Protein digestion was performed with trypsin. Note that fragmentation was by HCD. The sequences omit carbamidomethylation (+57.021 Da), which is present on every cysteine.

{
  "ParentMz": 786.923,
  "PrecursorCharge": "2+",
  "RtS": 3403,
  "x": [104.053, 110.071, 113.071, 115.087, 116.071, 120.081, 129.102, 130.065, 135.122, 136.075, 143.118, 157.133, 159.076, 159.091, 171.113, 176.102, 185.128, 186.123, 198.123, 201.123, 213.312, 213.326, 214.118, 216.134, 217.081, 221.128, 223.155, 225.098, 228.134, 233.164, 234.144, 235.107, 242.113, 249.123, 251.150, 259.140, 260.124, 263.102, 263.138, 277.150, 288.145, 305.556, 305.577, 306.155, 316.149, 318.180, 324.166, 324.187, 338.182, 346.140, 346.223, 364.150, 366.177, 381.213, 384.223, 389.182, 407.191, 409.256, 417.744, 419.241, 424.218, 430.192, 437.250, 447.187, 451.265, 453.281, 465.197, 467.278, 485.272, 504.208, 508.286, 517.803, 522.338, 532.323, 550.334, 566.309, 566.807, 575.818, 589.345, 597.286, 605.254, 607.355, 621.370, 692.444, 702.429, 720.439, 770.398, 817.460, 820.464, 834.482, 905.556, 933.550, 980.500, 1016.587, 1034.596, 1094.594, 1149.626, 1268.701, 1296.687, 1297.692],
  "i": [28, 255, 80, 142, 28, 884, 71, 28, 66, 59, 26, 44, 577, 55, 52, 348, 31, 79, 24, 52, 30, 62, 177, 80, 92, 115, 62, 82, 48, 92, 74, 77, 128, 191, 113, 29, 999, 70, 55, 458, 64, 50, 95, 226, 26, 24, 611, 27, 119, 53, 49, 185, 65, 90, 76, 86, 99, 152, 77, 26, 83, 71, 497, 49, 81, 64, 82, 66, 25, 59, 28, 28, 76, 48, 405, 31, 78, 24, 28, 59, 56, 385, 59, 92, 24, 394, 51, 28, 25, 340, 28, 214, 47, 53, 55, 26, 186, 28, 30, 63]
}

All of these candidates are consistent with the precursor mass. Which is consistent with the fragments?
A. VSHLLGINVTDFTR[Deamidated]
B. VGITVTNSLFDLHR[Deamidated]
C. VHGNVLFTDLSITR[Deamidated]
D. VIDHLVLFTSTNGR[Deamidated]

A, that is, VSHLLGINVTDFTR[Deamidated]. The counts of b and y ions that match are 16 for A, 1 for B, 3 for C and 1 for D.

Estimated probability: 0.90
Fragment ions:
- y1, 176.102
- y2, 277.150
- y3, 424.218
- b3, 324.166
- b4, 437.250
- b5, 550.334
- b6, 607.355
- b7, 720.439
- b8, 834.482
- b8(2+), 417.744
- b9, 933.550
- b9(2+), 467.278
- b10, 1034.596
- b10(2+), 517.803
- b11, 1149.626
- b12, 1296.687
- y1-NH3, 159.076
- y2-H2O, 259.140
- y2-NH3, 260.124
- y3-NH3, 407.191
- b3-H2O, 306.155
- b4-H2O, 419.241
- b5-H2O, 532.323
- b6-H2O, 589.345
- b7-H2O, 702.429
- b8-NH3, 817.460
- b10-H2O, 1016.587
- b11-H2O(2+), 566.309
- b11-NH3(2+), 566.807
- a4, 409.256
- a5, 522.338
- a7, 692.444
- a9, 905.556
- a12, 1268.701
- internal-LG-CO, 143.118
- internal-LG, 171.113
- internal-NV-CO, 186.123
- internal-VT, 201.123
- internal-NV, 214.118
- internal-TD, 217.081
- internal-FT-CO, 221.128
- internal-HL-CO, 223.155
- internal-SH, 225.098
- internal-IN, 228.134
- internal-DF-CO, 235.107
- internal-FT, 249.123
- internal-HL, 251.150
- internal-DF, 263.102
- internal-VTD, 316.149
- internal-SHL, 338.182
- internal-TDF-H2O, 346.140
- internal-TDF, 364.150
- internal-GINV, 384.223
- internal-NVTD, 430.192
- internal-SHLL, 451.265
- internal-TDFT, 465.197
- Imm-H, 110.071
- Imm-F, 120.081